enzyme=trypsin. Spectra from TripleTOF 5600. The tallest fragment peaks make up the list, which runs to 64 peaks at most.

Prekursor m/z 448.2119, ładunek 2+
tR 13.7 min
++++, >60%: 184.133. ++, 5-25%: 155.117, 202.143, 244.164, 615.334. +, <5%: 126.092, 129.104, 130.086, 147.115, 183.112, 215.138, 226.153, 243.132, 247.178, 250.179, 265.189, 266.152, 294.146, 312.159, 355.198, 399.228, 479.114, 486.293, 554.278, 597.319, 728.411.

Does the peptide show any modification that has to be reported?
Yes, specifically phosphorylation on S1.

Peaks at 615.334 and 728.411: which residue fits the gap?
It works out to 113.077, which fits leucine or isoleucine (L/I) (residue mass 113.084).

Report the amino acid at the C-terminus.
Lysine, symbol K.

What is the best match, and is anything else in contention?
S[Phospho]LEIEPK
Posterior probability: 85%
Could also be: VT[Phospho]EIEPK, 10%
More than one sequence is compatible with the scan.

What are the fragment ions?
147.115 y1; 244.164 y2; 486.293 y4; 615.334 y5; 728.411 y6; 130.086 y1-NH3; 226.153 y2-H2O; 355.198 y3-H2O; 597.319 y5-H2O; 183.112 b2-H3PO4; 312.159 b3-H3PO4; 554.278 b5-H3PO4; 399.228 precursor-H3PO4^2

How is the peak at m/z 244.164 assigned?
The annotation at m/z 244.164 is y2, which stands for the last 2 residues (PK), charge 1+.

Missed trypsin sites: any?
No missed sites.

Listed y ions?
y1, y2, y4, y5 and y6.

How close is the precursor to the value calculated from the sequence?
Expected m/z 448.2123; deviation -0.8 ppm.